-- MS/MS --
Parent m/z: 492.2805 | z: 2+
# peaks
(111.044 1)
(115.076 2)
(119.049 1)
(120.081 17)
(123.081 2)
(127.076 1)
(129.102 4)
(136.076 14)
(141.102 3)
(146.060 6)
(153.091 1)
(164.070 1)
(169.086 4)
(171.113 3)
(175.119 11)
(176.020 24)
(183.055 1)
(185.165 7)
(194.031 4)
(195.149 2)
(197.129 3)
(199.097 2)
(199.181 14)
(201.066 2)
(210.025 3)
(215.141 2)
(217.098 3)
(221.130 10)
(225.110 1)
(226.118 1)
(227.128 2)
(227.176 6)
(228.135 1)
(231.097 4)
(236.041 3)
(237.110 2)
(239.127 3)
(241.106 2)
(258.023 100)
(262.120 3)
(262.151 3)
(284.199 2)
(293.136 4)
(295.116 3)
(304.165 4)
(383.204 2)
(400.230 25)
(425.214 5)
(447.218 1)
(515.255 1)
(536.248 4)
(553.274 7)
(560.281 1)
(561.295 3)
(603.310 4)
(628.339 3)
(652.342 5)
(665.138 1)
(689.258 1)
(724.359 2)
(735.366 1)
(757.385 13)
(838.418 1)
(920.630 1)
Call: ILEIDPQR (99%)
Precursor mass error: +1.7 ppm
Share of listed intensity explained: 20%
Measured neutral mass: 982.546 Da
Residues the ladder does not order: P6-Q7
What each peak is:
175.119	y1
199.181	a2
227.176	b2
383.204	y3-NH3
400.230	y3
515.255	y4
628.339	y5
757.385	y6

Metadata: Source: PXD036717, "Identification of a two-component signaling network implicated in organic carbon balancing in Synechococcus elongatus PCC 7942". This sample is of Synechococcus elongatus PCC 7942 = FACHB-805 origin. Sample conditions: strain: PCC 7942; material: cells; genotype: sucrose export strain (CscB-SPS); extract: streptavidin-enriched biotinylated proteins; comparison: ManS-APEX2 bait versus parent strain without fusion. Proteins were proteolysed with trypsin. Mass spectrometer used: Q Exactive. The software merged each recognised isotope cluster into one peak at charge 1.